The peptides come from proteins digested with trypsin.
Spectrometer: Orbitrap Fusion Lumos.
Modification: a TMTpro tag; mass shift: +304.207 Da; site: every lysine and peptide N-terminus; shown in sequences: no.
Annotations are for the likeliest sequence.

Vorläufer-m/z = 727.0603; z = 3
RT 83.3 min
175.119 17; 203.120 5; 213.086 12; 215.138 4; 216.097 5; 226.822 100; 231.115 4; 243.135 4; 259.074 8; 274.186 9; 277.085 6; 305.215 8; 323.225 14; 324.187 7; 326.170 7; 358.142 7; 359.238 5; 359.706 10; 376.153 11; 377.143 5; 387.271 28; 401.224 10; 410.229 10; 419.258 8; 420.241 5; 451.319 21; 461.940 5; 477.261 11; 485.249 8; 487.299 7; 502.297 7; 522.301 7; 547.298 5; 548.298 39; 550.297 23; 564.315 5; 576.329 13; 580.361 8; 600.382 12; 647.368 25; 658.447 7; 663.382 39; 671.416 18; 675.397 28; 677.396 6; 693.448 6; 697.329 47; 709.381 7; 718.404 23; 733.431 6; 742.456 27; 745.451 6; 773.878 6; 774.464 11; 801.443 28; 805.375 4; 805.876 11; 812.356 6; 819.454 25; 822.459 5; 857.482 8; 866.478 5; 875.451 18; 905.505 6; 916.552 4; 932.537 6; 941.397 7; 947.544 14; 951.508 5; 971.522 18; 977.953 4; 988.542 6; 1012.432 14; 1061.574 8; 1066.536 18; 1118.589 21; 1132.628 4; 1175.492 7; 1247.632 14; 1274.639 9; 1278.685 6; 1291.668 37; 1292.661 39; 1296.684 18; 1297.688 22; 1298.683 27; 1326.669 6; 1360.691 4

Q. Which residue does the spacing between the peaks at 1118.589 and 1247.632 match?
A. That is a gap of 129.043, so it matches glutamate (E) (residue mass 129.043).

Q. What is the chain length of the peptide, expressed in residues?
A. 17 residues long.

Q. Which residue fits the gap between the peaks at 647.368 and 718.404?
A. The gap is 71.036, which matches alanine (A), residue mass 71.037.

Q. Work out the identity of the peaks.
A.
175.12: y1
359.24: y3
487.30: y4
600.38: y5
671.42: y6
742.46: y7
857.48: y8
971.52: y9
1118.59: y10
1247.63: y11
420.24: b1
548.30: b2
647.37: b3
718.40: b4
819.45: b5
932.54: b6
1061.57: b7
477.26: y9-H2O++
801.44: b5-H2O
377.14: int(FND)
305.22: whole tag

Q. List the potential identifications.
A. {"DQVATLEFNDAALQALR": "high, 99%"}
Probably co-isolated: EQFLEDLVR/2 at m/z 726.90, with y2 274.19, y3 387.27, y4 502.30, b3 709.38, b5 951.51, b6 1066.54, b8 1278.69